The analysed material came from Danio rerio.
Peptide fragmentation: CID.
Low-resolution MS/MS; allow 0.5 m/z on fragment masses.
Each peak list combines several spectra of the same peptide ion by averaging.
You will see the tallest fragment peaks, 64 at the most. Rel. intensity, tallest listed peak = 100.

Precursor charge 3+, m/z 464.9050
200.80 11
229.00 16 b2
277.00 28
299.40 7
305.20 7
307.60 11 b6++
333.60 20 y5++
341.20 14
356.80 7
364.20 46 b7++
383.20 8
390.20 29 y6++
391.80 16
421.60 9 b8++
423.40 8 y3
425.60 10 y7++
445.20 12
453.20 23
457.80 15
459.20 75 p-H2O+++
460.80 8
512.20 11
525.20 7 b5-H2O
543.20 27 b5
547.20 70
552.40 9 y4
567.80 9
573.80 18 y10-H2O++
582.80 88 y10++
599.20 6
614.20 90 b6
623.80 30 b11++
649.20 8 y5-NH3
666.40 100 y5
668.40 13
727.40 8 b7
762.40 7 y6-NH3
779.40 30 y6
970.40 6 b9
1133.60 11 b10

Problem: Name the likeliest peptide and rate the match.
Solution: DLGQEALNEYLK
Confidence in the match: almost certain